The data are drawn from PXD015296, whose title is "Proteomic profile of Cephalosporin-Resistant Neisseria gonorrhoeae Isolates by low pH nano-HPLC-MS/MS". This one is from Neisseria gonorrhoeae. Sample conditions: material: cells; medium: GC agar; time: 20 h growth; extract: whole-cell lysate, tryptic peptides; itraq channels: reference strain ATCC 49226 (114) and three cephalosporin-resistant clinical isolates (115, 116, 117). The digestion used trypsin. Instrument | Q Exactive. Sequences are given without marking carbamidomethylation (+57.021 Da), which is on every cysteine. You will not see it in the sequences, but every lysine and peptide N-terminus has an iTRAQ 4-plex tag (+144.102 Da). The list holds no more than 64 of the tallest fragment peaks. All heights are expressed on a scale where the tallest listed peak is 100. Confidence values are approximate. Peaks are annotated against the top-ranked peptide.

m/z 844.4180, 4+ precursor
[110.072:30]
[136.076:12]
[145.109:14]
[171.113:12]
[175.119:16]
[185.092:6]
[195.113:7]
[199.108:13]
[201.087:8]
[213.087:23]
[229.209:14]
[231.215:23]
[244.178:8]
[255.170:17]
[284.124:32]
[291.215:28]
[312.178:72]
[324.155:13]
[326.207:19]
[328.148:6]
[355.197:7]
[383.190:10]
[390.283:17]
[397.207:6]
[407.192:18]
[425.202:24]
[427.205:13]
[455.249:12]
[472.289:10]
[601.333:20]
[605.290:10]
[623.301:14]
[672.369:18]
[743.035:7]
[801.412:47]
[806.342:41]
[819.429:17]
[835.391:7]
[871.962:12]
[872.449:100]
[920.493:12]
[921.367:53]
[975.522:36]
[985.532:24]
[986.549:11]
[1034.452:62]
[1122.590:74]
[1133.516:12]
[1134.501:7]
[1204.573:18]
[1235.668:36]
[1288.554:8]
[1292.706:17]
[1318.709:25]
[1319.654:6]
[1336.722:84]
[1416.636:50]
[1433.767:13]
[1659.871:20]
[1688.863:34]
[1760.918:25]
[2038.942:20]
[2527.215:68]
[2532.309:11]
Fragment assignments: 175.119 is y_1 +R, 312.178 is y_2 +H, 427.205 is y_3 +D, 806.342 is y_6 +TYD, 921.367 is y_7 +D, 1034.452 is y_8 +I, 1133.516 is y_9 +V, 1416.636 is y_12 +PDA, 2038.942 is y_18, 244.178 is b_1 +V, 472.289 is b_3 +VE, 601.333 is b_4 +E, 672.369 is b_5 +A, 801.412 is b_6 +E, 872.449 is b_7 +A, 985.532 is b_8 +I, 1122.590 is b_9 +H, 1235.668 is b_10 +I, 1336.722 is b_11 +T, 1433.767 is b_12 +P, 1659.871 is b_14 +PE, 1760.918 is b_15 +T, 1318.709 is b_11-H2O, 871.962 is b_15-H2O²⁺, 171.113 is internal AV, 185.092 is internal PD-CO, 195.113 is internal PP, 199.108 is internal TP, 201.087 is internal EA, 213.087 is internal PD, 284.124 is internal PDA, 324.155 is internal PPE, 328.148 is internal PET, 383.190 is internal PDAV, 397.207 is internal TPTP, 425.202 is internal TPPE, 623.301 is internal PPETPT, 110.072 is immonium H, 136.076 is immonium Y, 145.109 is cleaved tag
Top hit: VVEEAEAIHITPPETPTPDAVIDTYDDHR (confidence 99%)
Mods: only the fixed ones
Elemental formula: C145[13C]3H228N37[15N]O52
Theoretical neutral mass: 3373.6436 Da
Cleavages seen: 21 of 28
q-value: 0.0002
Protein match: 3-phosphoshikimate 1-carboxyvinyltransferase (aroA, Q5F889)
Protein positions: 363-391
Protein's organism: Neisseria gonorrhoeae
Observed mass: 3373.643 Da